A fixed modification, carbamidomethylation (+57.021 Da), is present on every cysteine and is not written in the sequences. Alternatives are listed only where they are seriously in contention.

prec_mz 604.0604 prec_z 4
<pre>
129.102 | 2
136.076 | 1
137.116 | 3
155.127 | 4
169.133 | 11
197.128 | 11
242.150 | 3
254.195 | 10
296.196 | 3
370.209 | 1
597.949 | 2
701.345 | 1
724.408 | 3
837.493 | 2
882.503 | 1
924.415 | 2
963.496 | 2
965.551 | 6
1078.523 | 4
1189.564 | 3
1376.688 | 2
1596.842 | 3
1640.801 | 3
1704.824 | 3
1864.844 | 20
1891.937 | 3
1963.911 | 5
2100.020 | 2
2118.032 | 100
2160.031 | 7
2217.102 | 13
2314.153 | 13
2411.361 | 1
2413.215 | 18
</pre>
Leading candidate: VPVPEDK(+8)YTAQVDAEEK(+8)EDVK(+8) [almost certain]
Modified residues: a heavy SILAC label on K7, a heavy SILAC label on K17 and a heavy SILAC label on K21 | Calculated monoisotopic mass: 2412.2122 Da | Mass error: +0.1 ppm | Share of listed intensity explained: 78% | Cleavages seen: 10 of 20 | Residues whose order the peaks leave open: P4-E5, D6-K7, Y8-T9, A10-V12, A14-D19
Fragment assignments: 136.08 (imm(Y)), 137.12 (y_1-H2O), 155.13 (y_1), 169.13 (a_2), 197.13 (b_2), 254.20 (y_2), 296.20 (b_3), 963.50 (y_8), 1078.52 (y_9), 1376.69 (y_12), 1640.80 (y_14), 1891.94 (y_16), 2100.02 (y_18-H2O), 2118.03 (y_18), 2160.03 (b_19), 2217.10 (y_19), 2314.15 (y_20), 2413.22 (p)

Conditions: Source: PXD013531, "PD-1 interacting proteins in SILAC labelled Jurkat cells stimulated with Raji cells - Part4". Derived from Homo sapiens. Sample details: strain: Jurkat T cells with heavy-labelled Raji B cells; material: PD-1-OST affinity-purified complexes from cell lysate; extract: Strep-Tactin affinity purification. Protease for the digest: trypsin. Spectrometer: Orbitrap Fusion Lumos. The software merged each recognised isotope cluster into one peak at charge 1.